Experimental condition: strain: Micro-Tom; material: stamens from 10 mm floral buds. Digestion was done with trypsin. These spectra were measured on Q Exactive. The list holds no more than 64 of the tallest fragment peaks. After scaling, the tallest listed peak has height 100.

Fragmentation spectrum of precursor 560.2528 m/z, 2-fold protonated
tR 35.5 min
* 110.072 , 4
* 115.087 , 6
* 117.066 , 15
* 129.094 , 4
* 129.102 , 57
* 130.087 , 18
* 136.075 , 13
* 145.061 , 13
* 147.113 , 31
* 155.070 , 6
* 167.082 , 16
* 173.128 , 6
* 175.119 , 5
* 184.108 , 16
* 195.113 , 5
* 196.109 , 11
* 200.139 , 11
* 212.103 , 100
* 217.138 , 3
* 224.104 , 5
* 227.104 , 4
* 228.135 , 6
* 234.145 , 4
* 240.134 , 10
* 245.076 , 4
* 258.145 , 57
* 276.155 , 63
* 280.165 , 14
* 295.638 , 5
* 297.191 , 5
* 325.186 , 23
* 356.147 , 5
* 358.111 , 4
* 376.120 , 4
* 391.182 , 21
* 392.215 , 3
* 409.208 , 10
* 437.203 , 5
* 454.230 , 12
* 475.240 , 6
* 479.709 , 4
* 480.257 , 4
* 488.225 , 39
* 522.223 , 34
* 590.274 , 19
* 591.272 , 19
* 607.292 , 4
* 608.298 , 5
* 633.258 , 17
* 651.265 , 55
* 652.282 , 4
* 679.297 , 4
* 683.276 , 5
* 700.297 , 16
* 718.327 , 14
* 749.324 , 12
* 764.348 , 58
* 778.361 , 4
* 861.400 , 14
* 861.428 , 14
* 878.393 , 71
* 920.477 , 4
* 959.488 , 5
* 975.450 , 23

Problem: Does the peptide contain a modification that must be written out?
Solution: No, none to report.

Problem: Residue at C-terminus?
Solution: Lysine, written K.

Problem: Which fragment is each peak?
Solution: 117.066 [a(2)+], 129.102 [y(1)-H2O+], 130.087 [y(1)-NH3+], 145.061 [b(2)+], 147.113 [y(1)+], 184.108 [internal PN-CO], 200.139 [internal NI-CO], 212.103 [internal PN], 224.104 [b(3)-H2O+], 228.135 [internal NI], 245.076 [internal DE], 258.145 [y(2)-H2O+], 276.155 [y(2)+], 325.186 [internal PNI], 376.120 [internal EMD], 391.182 [y(3)+], 454.230 [internal PNIE], 479.709 [y(8)-NH3++], 488.225 [y(8)++], 522.223 [y(4)+], 633.258 [y(5)-H2O+], 651.265 [y(5)+], 700.297 [internal PNIEMD], 764.348 [y(6)+], 878.393 [y(7)+], 975.450 [y(8)+]

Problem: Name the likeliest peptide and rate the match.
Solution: GSPNIEMDEK [secure, 99%]

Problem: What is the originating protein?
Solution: phosphoenolpyruvate carboxykinase (ATP) (A0A3Q7JCG7), residues 197 to 206.